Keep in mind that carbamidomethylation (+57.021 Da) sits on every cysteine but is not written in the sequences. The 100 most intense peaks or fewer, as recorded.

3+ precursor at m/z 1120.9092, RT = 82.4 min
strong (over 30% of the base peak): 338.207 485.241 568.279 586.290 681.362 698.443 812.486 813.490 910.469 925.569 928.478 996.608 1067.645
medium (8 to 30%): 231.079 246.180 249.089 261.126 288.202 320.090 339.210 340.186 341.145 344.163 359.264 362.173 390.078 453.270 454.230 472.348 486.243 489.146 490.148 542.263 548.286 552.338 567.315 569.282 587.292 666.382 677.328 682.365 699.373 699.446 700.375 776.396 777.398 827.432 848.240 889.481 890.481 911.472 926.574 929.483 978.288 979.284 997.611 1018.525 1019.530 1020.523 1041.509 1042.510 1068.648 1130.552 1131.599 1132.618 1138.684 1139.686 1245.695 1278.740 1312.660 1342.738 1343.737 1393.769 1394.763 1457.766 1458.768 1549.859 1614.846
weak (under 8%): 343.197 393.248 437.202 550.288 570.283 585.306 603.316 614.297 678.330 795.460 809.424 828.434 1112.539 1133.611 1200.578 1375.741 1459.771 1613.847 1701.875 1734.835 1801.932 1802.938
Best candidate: QILM(ox)TLQTMASLVETSGVDGMAAAINPELLVK 0.90
Bonds covered: 10 of 31
Stretches of unproven order: Q1-T5, L6-M21, P27-E28, V31-K32
Assignments: 246.18 (y2); 338.21 (b3-NH3); 339.21 (b3-NH3 M+1); 340.19 (internal PEL); 341.15 (internal NPE); 343.20 (internal TLQ); 344.16 (internal LM(ox)T-H2O); 359.26 (y3); 362.17 (internal LM(ox)T); 453.27 (internal PELL); 454.23 (internal INPE); 472.35 (y4); 485.24 (b4-NH3); 486.24 (b4-NH3 M+1); 552.34 (internal PELLV); 585.31 (b5-H2O); 586.29 (b5-NH3); 587.29 (b5-NH3 M+1); 603.32 (b5); 698.44 (y6); 699.37 (b6-NH3); 699.45 (y6 M+1); 700.38 (b6-NH3 M+1); 795.46 (y7-NH3); 812.49 (y7); 813.49 (y7 M+1); 827.43 (b7-NH3); 828.43 (b7-NH3 M+1); 925.57 (y8); 926.57 (y8 M+1); 928.48 (b8-NH3); 929.48 (b8-NH3 M+1); 996.61 (y9); 997.61 (y9 M+1); 1067.65 (y10); 1068.65 (y10 M+1); 1130.55 (b10-NH3); 1138.68 (y11); 1139.69 (y11 M+1)

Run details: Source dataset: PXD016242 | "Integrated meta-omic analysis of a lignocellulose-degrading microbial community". Protein cleavage by trypsin. MS instrument: Q Exactive | fragmentation: HCD.